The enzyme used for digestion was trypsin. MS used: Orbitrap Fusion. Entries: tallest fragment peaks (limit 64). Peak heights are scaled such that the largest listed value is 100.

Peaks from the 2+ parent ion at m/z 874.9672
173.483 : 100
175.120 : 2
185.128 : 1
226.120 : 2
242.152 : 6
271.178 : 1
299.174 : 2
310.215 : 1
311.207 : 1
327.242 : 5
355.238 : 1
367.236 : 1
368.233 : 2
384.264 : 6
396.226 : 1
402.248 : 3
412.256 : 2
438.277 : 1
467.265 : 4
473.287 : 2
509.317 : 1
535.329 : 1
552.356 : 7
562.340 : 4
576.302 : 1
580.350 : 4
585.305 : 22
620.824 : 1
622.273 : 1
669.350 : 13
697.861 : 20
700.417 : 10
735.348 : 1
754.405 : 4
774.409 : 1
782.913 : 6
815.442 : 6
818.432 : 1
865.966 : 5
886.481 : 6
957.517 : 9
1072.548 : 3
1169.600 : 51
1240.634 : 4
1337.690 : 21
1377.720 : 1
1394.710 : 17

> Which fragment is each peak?
y1 175.120
y4 402.248
y5 473.287
y8 700.417
y9 815.442
y10 886.481
y11 957.517
y12 1072.548
y13 1169.600
y13++ 585.305
y14 1240.634
y14++ 620.824
y15 1337.690
y15++ 669.350
y16 1394.710
y16++ 697.861
y17++ 754.405
y18++ 782.913
y19++ 818.432
b2 185.128
b3 242.152
b4 355.238
b5 412.256
b6 509.317
b7 580.350
y13-H2O++ 576.302
b7-H2O 562.340
a4 327.242
a5 384.264
a7 552.356
precursor-H2O++ 865.966
GPA internal 226.120
AGLG internal 299.174

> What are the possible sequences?
LAGLGPAPDAADGGLAGAVR
Conf.: confident, 99%

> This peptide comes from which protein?
Cytoskeleton-associated protein 4 (A0A480YZR2), residues 446 to 465 (not unique: other genes encoding it, 1).

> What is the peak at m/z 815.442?
m/z 815.442 is assigned as y9, that is, the last 9 residues (DGGLAGAVR), charge 1+.

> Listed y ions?
y1, y4, y5, y8, y9, y10, y11, y12, y13, y14, y15, y16, y17, y18 and y19.

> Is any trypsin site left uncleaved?
The peptide contains none.